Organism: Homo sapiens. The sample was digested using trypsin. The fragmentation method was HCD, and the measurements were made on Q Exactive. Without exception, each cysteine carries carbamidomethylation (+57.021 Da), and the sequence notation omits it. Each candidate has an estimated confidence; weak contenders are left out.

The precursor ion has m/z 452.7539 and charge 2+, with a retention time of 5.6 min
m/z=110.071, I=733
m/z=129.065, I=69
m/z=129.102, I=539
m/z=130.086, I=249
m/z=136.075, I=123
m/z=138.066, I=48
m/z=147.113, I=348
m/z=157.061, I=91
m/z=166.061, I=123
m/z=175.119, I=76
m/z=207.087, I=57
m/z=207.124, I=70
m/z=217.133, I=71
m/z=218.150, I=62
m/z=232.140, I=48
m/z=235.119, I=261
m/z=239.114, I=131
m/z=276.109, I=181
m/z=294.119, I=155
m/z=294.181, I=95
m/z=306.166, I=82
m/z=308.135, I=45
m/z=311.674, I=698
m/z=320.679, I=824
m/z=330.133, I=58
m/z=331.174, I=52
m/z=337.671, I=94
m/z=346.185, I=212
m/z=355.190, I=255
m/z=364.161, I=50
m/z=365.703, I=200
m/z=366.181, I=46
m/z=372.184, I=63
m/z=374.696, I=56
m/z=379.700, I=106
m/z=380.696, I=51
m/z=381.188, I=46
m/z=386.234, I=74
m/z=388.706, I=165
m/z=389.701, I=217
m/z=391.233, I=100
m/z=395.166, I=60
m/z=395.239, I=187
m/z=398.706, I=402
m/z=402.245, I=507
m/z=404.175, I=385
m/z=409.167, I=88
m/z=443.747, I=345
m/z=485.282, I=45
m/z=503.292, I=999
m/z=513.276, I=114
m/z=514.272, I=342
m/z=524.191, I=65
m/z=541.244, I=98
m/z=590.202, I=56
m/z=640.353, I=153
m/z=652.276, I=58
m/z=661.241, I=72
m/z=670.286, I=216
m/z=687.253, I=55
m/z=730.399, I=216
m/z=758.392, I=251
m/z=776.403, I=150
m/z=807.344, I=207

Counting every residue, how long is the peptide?
The peptide is 7 residues long.

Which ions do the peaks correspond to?
129.102 y1-H2O; 130.086 y1-NH3; 147.113 y1; 294.181 y2; 306.166 b5++; 379.700 b6++; 391.233 y3; 395.239 y6++; 443.747 p-H2O++; 514.272 b4; 730.399 a6; 758.392 b6

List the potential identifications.
DRNKPFK (85%)

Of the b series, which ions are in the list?
b4, b5 and b6.

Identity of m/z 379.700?
The annotation at m/z 379.700 is b6++, which stands for the first 6 residues (DRNKPF), charge 2+.